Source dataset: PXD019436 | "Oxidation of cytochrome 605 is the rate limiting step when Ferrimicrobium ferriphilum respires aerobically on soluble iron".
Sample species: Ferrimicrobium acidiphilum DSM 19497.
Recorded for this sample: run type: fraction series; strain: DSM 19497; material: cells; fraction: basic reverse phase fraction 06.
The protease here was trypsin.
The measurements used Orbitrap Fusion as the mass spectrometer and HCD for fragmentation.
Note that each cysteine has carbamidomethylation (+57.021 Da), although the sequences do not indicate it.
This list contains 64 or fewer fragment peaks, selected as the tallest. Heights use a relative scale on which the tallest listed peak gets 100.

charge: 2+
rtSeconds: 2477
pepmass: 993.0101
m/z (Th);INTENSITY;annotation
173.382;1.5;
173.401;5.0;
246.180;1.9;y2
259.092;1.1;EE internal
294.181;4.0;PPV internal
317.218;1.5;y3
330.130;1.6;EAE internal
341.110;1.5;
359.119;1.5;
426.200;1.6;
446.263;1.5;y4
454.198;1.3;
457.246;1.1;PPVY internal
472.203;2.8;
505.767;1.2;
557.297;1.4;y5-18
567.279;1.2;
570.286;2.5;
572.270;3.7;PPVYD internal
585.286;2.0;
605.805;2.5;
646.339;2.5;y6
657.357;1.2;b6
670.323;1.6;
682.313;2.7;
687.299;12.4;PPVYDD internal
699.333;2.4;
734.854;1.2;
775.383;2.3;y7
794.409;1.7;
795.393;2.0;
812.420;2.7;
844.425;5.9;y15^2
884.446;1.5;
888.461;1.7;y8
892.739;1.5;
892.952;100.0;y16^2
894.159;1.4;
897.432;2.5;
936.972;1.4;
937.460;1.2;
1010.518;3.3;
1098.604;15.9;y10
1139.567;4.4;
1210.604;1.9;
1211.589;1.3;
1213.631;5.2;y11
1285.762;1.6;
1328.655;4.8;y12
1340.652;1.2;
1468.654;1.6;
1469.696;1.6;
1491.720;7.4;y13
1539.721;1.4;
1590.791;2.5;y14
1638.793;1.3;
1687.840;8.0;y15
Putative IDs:
- LSPPVYDDPLLEAEEAVK (confidence 99%)
Calculated mass: 1984.0041 Da
Precursor error: +0.8 ppm
Intensity explained: 73%
Backbone bonds with an ion: 13 of 17
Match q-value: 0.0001
Source protein: DUF2017 domain-containing protein (FEAC_26390, A0A0D8FR40)
Location: 45-62
Species: Ferrimicrobium acidiphilum
Precursor neutral mass: 1984.006 Da